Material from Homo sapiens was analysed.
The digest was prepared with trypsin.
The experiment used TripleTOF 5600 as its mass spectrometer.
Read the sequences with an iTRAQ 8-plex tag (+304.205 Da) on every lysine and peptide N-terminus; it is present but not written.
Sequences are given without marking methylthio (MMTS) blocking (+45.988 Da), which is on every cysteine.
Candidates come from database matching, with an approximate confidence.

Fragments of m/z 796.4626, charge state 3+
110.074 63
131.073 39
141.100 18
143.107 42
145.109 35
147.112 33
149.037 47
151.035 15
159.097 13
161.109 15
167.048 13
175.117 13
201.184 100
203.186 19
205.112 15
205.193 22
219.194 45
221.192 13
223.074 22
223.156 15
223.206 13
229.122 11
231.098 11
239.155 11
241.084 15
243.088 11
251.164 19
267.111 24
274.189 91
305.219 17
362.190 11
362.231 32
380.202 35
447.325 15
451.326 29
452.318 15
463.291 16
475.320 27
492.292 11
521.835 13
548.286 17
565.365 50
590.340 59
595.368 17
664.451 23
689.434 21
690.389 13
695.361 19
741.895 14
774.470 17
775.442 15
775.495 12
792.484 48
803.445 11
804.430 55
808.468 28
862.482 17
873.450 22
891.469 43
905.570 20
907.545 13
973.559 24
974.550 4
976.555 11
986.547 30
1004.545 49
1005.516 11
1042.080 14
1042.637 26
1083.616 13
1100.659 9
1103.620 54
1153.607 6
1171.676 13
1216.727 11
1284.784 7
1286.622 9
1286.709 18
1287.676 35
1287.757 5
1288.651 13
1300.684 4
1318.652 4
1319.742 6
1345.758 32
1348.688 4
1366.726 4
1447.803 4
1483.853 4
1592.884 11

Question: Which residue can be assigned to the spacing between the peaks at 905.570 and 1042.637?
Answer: gap=137.067; residue=histidine (H); residue mass=137.059

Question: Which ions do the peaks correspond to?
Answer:
451.326 → y1
565.365 → y2
792.484 → y4
905.570 → y5
1042.637 → y6
1171.676 → y7
362.231 → b1
475.320 → b2
590.340 → b3
804.430 → b5
891.469 → b6
1004.545 → b7
1103.620 → b8
1216.727 → b9
1345.758 → b10
741.895 → b11(2+)
862.482 → b13(2+)
774.470 → y4-H2O
873.450 → b6-H2O
986.547 → b7-H2O
447.325 → a2
976.555 → a7
110.074 → H immonium

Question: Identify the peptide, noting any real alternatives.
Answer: GLDVDSLVIEHIQVNK
Reliability: very strong, 99%

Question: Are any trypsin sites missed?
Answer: Missed sites: 0.

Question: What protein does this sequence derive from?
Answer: Large ribosomal subunit protein uL22 (RPL17, P18621), residues 106 to 121.